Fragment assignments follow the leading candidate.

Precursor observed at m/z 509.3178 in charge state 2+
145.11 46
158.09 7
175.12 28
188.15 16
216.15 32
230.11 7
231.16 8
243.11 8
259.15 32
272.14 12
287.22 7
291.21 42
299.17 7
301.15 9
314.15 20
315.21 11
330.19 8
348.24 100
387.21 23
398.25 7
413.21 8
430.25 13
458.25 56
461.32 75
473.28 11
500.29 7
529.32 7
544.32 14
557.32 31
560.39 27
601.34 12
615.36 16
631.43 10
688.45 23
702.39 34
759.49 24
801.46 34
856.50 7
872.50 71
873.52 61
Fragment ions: 145.11 is tag ion, 231.16 is a(1), 259.15 is b(1), 291.21 is y(1), 299.17 is internal AGAV, 330.19 is b(2), 348.24 is y(2), 387.21 is b(3), 430.25 is a(4), 458.25 is b(4), 461.32 is y(3), 529.32 is a(5), 557.32 is b(5), 560.39 is y(4), 631.43 is y(5), 688.45 is y(6), 759.49 is y(7)
Proposed sequence: [+144.1021]-NAGAVIGK[+144.1021]
Estimated probability: 99%
Mods: an iTRAQ 4-plex tag on the N-terminus and an iTRAQ 4-plex tag on K8
Chemical formula: C39[13C]6H80N12[15N]2O12
Backbone bonds with an ion: 7 of 7
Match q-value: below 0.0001
Species: Mus musculus
Measured neutral mass: 1016.621 Da

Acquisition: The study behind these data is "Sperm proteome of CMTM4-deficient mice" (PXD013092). Sample organism: Mus musculus. Recorded for this sample: material: sperm; itraq mix: Cmtm4 knockout and wild type. Protein cleavage by trypsin. Mass spectrometer used: Q Exactive.